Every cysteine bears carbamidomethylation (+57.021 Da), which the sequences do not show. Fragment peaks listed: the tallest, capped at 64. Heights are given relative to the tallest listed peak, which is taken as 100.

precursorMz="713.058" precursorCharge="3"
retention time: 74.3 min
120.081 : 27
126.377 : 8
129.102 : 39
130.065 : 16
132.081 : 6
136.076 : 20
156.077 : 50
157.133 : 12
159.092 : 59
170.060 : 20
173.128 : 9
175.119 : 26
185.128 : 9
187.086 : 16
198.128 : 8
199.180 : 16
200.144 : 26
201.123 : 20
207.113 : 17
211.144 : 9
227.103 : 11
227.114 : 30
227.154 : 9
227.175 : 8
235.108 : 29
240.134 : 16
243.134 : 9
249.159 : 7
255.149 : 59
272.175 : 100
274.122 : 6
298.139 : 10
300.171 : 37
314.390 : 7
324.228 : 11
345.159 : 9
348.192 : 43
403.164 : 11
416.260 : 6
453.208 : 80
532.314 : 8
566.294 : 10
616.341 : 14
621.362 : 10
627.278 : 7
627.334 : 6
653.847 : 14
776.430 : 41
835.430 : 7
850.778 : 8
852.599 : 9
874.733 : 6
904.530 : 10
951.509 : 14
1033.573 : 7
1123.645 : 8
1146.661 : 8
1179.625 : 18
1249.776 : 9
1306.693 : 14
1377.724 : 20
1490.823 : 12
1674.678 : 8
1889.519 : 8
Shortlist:
1) WLYALLACLEKPLLPEAH, probability 0.99
Mods: only the fixed ones
Chemical formula: C102H157N23O25S
Monoisotopic mass: 2136.1442 Da
Bonds covered: 12 of 17
Source protein: Gem-associated protein 2 (GEMIN2, O14893)
Neutral mass: 2136.152 Da
Order not shown by the fragments: W1-L2, Y3-L5, P12-L13, P15-E16
Assignments:
272.175 a2
453.208 y4
159.092 imm W
156.077 y1
348.192 int. LYA
776.430 y7
300.171 b2
227.114 y2
235.108 int. YA
136.076 imm Y
1377.724 y12
207.113 int. YA-CO
199.180 int. LL-CO
653.847 y11 2+
1306.693 y11
157.133 int. AL-CO
1490.823 y13
324.228 int. PLL
227.103 int. PE
403.164 int. CLE
566.294 y5
621.362 int. PLLPEA
904.530 y8
298.139 int. PEA
243.134 int. LE
185.128 int. AL
211.144 int. PL
345.159 int. LAC
227.175 int. LL
1146.661 y10
1033.573 y9
274.122 int. CL

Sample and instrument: The biological material was derived from Homo sapiens. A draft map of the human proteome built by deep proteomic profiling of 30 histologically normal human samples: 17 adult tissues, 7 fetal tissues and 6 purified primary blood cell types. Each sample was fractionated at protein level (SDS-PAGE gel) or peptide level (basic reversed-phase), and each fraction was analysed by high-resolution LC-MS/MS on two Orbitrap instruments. Conditions of this sample: clinical group: histologically normal; time: fetal; material: heart; extract: basic reversed-phase peptide fractionation; method: basic reversed-phase fractionation, LTQ Orbitrap Elite; fraction: 01. Fragmentation = HCD.